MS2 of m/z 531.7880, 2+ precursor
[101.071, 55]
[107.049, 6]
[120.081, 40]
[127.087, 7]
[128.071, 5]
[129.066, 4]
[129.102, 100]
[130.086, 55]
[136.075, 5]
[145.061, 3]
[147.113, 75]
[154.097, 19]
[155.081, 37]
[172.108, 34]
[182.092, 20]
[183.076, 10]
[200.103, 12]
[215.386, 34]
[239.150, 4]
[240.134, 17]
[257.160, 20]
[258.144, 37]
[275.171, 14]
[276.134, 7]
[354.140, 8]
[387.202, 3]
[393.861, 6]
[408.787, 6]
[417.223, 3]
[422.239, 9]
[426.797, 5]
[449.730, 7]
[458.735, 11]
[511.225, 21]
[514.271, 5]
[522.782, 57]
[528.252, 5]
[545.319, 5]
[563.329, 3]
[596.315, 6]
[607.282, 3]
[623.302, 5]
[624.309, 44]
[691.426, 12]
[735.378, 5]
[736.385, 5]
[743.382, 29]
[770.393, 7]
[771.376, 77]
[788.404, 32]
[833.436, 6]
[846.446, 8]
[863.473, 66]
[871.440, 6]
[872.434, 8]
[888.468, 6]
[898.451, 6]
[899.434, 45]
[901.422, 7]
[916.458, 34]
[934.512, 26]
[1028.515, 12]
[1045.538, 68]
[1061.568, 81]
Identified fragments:
147.113	y_1 +K
275.171	y_2 +Q
422.239	y_3 +F
691.426	y_5 +RL
863.473	y_7 +GD
934.512	y_8 +A
200.103	b_2 +QA
528.252	b_5 +GDR
788.404	b_7 +LF
916.458	b_8 +Q
458.735	b_8^2
129.102	y_1-H2O
130.086	y_1-NH3
257.160	y_2-H2O
258.144	y_2-NH3
846.446	y_7-NH3
182.092	b_2-H2O
183.076	b_2-NH3
354.140	b_4-H2O
511.225	b_5-NH3
624.309	b_6-NH3
770.393	b_7-H2O
771.376	b_7-NH3
898.451	b_8-H2O
899.434	b_8-NH3
449.730	b_8-H2O^2
101.071	a_1
172.108	a_2
888.468	a_8
522.782	precursor-H2O^2
129.066	internal AG
276.134	internal FQ
545.319	internal RLFQ
120.081	imm. F
Putative peptide: QAGDRLFQK, probability 99%
Precursor error: -0.3 ppm; Matched intensity: 70%; Precursor neutral mass: 1061.561 Da; Order not fixed by the main ion series: G3-D4

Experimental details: Species sampled: Synechocystis sp. PCC 6803. High-density culture, rhamnose induction 24 h, bead lysis, DDM solubilisation, anti-FLAG M2 co-IP, FLAG peptide elution; Lys-C/trypsin digestion, StageTip cleanup; EASY-nLC 1200 C18 36 min gradient, Q Exactive HF DDA top7 HCD. Proteins were digested with trypsin. Acquisition was done on Q Exactive HF. Processing: isotope clusters collapsed and converted to charge 1; other peaks left as measured.